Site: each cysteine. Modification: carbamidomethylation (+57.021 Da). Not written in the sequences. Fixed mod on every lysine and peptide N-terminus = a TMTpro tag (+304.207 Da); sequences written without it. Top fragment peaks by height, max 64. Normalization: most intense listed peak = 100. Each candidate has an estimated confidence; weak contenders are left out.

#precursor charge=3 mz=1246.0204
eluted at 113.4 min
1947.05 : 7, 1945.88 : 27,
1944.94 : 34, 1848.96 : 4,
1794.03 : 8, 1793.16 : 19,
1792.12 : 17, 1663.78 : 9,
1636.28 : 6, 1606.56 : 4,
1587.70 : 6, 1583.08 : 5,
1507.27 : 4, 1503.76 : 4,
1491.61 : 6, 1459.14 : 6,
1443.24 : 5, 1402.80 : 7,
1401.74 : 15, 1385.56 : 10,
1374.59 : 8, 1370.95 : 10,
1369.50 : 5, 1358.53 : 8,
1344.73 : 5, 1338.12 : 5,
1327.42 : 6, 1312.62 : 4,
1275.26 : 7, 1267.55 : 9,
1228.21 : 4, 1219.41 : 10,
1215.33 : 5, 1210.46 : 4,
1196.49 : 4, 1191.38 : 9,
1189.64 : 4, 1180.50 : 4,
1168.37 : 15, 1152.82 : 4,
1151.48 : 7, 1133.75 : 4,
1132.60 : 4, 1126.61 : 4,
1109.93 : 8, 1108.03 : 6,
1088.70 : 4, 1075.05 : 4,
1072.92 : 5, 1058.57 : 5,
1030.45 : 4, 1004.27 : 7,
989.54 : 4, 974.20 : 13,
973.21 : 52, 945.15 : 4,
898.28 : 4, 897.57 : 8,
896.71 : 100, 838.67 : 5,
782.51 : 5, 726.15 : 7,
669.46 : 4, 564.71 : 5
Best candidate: LERPLVDLPLLLDPPSYVPDTVDLTDDALAR
P(correct): 0.90
PTMs: only the fixed ones
Chemical formula: C163[13C]7H276N38[15N]2O53
Theoretical neutral mass: 3735.0307 Da
Precursor error: +2.3 ppm
Bonds covered: 10 of 30
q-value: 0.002
From protein: 4'-phosphopantetheine phosphatase (PANK4, Q9NVE7)
Taxon: Homo sapiens
Order taken from the database: L1-P9, P15-S16, Y17-V18, P19-D20, D23-R31
Matched peaks:
| m/z | ion |
|---|---|
| 989.54 | y9 |
| 1088.70 | y10 |
| 1189.64 | y11 |
| 1401.74 | y13 |
| 1663.78 | y15 |
| 1944.94 | y18 |
| 973.21 | y18++ |
| 1030.45 | y19++ |
| 669.46 | b9++ |
| 726.15 | b10++ |
| 1792.12 | b13 |
| 896.71 | b13++ |
| 945.15 | b14++ |
| 1168.37 | b18++ |
| 1374.59 | b22++ |
| 1191.38 | y22-H2O++ |
| 1402.80 | y13 isotope |
| 1793.16 | b13 isotope |
| 1945.88 | y18 isotope |

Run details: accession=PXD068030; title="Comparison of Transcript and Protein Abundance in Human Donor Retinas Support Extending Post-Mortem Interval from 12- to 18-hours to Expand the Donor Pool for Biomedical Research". The sample under study is from Homo sapiens. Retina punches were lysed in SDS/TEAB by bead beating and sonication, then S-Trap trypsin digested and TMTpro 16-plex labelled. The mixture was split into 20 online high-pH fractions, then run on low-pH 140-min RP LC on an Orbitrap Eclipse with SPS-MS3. The sample: material: retina (macular punch inferior to fovea); mixed in multiplex: post-mortem interval 12 h and 18 h, 7 donors; fraction: high pH fraction 28% acetonitrile. The enzyme used for digestion was trypsin. Instrument: Orbitrap Eclipse, CID. MS2 resolution: low (0.5 m/z tolerance).